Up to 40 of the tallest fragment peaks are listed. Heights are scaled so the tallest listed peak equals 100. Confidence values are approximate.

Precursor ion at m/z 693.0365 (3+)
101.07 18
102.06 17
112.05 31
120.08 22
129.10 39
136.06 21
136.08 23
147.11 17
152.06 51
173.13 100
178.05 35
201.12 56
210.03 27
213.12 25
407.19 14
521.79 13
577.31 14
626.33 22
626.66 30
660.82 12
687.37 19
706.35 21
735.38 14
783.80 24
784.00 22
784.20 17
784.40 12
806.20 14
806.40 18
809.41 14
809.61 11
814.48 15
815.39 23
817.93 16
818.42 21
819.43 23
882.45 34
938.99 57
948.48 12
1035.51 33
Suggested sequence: SLLEDKEKVSELEAVMEK
Assignment confidence: confident, 99%
Mods: none
Formula: C89H153N21O33S
Calculated monoisotopic mass: 2076.0660 Da
Share of listed intensity explained: 57%
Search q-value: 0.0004
Measured neutral mass: 2076.088 Da
Assigned peaks: a2 (173.13); y16^2 (938.99); b2 (201.12); y1-H2O (129.10); y15^2 (882.45); y9 (1035.51); y16^3 M+1 (626.66); y7 (819.43); y16^3 (626.33); y6 (706.35); y14^2 M+1 (818.42); parent-NH3^3 (687.37); immonium E (102.06); y1 (147.11); y14^2 (817.93); y14-NH3^2 (809.41); y5 (577.31); y3 (407.19); b9^2 (521.79); y8 (948.48)

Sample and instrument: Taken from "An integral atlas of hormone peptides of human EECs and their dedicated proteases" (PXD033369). This sample is of Homo sapiens origin. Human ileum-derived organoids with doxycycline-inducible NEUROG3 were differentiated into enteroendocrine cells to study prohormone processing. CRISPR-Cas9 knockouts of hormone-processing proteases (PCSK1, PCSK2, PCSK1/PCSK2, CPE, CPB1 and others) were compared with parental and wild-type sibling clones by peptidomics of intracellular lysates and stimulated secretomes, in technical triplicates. Conditions of this sample: genotype: PCSK2 knockout. Digestion enzyme: trypsin. The mass spectrometer used for acquisition was Orbitrap Exploris 480.